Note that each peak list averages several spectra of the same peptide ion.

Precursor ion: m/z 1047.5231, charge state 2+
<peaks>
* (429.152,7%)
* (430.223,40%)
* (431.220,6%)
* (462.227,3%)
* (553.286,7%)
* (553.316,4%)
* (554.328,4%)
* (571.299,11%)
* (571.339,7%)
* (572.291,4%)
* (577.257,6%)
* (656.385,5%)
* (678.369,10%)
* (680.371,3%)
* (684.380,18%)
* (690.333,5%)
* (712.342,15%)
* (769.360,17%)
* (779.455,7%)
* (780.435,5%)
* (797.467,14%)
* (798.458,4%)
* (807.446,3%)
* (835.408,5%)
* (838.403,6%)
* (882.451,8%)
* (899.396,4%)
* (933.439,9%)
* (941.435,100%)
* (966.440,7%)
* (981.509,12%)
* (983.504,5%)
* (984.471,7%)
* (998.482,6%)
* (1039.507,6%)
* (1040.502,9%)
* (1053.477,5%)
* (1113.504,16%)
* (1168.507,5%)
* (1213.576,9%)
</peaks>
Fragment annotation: int(PDTD) = 429.152 | y4+ = 462.227 | y5+ = 577.257 | y6+ = 690.333 | b7+ = 712.342 | b8+ = 769.360 | y15++ = 835.408 | b9+ = 882.451 | y17++ = 941.435 | y8-H2O+ = 966.440 | b10+ = 981.509 | y8+ = 984.471 | y9+ = 1113.504
Suggested sequence: VIPDTDAGLVEFFLDTDAR
Confidence in the match: almost certain
Theoretical neutral mass: 2093.0317 Da; Intensity explained: 49%; Backbone bonds with an ion: 10 of 18; Stretches of unproven order: V1-I2, P3-D4, T5-A7, T16-R19

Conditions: The biological source of the sample is Zea mays. Peptides were fragmented with CID.